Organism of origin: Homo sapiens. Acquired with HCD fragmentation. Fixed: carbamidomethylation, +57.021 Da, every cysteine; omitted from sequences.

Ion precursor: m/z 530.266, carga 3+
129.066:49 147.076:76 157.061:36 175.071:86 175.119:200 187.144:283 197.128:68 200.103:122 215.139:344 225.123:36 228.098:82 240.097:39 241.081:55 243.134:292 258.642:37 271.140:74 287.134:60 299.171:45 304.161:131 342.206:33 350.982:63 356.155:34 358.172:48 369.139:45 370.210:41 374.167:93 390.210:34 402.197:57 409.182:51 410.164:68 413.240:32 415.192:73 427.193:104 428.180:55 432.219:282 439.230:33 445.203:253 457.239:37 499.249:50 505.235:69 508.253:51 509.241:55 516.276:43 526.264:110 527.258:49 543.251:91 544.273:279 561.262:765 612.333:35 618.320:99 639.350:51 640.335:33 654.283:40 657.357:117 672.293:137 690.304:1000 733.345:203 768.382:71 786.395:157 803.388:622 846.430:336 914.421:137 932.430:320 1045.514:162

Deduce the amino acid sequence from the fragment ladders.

The precursor has m/z 530.266 and charge 3+, which gives a neutral mass of 1587.776 Da.

y series (read from the C-terminus; start 19.018, water plus a proton):
y1 175.119: +156.101 = R
y2 304.161: +129.042 = E
y3 432.219: +128.058 = Q
y4 561.262: +129.043 = E
y5 690.304: +129.042 = E
y6 803.388: +113.084 = L/I
y7 932.430: +129.042 = E
y8 1045.514: +113.084 = L/I
Spacing between the final y ion and MH+: 543.27 = an unassigned stretch

Stepping through the b ions from the N-terminus, beginning from a proton (1.007):
b2 175.071: +174.064 = a mass that would fit S + S
b4 374.167: +199.096 = perhaps A + Q (order unknown)
b5 445.203: +71.036 = A
b6 544.273: +99.070 = V
b7 657.357: +113.084 = L/I
b8 786.395: +129.038 = E

Result: {174.064}{199.096}AVLELEEQER, incomplete where a mass is shown. Mass does not tell L from I, so L stands for either.

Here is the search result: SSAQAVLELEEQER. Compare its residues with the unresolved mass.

- SS: calculated 174.064, observed 174.064
- AQ: calculated 199.096, observed 199.096
Peptide mass: 1587.774 Da (calculated).

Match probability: 99%
Ions assigned: a2 at 147.08 | b2-H2O at 157.06 | b2 at 175.07 | y1 at 175.12 | int(AQ) at 200.10 | int(LE-CO) at 215.14 | int(LE-H2O) at 225.12 | b3-H2O at 228.10 | int(LE) at 243.13 | int(AQA) at 271.14 | y2-NH3 at 287.13 | int(QAV) at 299.17 | y2 at 304.16 | b4-H2O at 356.16 | int(SAQA) at 358.17 | int(AQAV) at 370.21 | b4 at 374.17 | y6^2+ at 402.20 | int(AVLE) at 413.24 | y3-NH3 at 415.19 | b5-H2O at 427.19 | b5-NH3 at 428.18 | y3 at 432.22 | b5 at 445.20 | a6 at 516.28 | b6-H2O at 526.26 | y4-H2O at 543.25 | b6 at 544.27 | y4 at 561.26 | b7-H2O at 639.35 | b7-NH3 at 640.34 | b7 at 657.36 | y5-H2O at 672.29 | y5 at 690.30 | b8-H2O at 768.38 | b8 at 786.40 | y6 at 803.39 | y7-H2O at 914.42 | y7 at 932.43 | y8 at 1045.51